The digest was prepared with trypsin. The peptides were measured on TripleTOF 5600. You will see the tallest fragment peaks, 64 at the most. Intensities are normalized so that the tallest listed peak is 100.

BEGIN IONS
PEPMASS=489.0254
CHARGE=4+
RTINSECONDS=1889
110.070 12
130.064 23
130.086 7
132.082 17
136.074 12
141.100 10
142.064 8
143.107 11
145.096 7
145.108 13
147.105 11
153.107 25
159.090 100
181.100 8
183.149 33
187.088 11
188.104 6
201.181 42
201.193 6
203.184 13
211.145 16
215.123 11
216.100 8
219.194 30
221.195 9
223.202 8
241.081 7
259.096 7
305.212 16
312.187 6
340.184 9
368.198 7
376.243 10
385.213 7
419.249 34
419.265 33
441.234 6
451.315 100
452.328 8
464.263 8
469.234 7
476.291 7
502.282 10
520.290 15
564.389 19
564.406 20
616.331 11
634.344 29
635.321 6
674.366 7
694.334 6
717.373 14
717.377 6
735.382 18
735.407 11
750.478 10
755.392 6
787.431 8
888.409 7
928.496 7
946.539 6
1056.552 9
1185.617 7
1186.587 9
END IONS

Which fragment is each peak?
y1 +K(+304.21) at 451.315 | y2 +L at 564.406 | y3 +W at 750.478 | b1 +(+304.21)-N at 419.249 | b3 +TN at 634.344 | b4 +T at 735.382 | b2-H2O at 502.282 | b3-H2O at 616.331 | b4-H2O at 717.377 | b6-NH3 at 928.496 | b7-H2O at 1056.552 | b8-H2O at 1185.617 | b8-NH3 at 1186.587 | internal-PIE at 340.184 | internal-TPIE at 441.234 | imm W at 159.090 | intact tag at 305.212

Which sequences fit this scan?
(+304.21)-NTNTPIEEWLK(+304.21) (confidence 99%)